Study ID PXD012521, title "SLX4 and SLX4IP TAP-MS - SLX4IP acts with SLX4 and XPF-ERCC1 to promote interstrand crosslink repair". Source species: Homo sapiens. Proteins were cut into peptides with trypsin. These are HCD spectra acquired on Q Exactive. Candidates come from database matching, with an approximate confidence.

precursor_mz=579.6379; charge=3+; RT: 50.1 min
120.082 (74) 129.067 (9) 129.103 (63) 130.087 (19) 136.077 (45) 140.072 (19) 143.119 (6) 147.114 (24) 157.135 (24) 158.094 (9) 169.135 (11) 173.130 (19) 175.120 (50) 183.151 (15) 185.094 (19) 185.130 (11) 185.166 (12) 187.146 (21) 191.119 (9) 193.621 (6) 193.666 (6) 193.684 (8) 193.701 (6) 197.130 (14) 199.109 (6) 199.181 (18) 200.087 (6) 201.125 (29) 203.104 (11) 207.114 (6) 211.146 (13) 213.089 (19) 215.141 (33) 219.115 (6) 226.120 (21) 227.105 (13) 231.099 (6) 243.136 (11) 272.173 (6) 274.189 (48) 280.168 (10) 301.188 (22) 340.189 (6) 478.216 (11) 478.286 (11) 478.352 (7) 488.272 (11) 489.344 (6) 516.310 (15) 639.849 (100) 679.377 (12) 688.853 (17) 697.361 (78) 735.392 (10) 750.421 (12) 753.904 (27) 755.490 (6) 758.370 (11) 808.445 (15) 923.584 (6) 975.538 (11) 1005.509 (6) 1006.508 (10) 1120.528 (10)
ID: ETIDSRVQEYLEVR - 99%
Modifications: none; Calculated mass: 1735.8741 Da; Explained intensity: 36%; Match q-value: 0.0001; Source protein: Protein SLX4IP (SLX4IP, Q5VYV7); Species: Homo sapiens; Neutral mass: 1735.892 Da
Annotated peaks: 175.120 y1 | 274.189 y2 | 679.377 y5 | 639.849 y10++ | 697.361 y11++ | 753.904 y12++ | 231.099 b2 | 158.094 y1-NH3 | 688.853 y11-NH3++ | 213.089 b2-H2O | 203.104 a2 | 136.077 immonium Y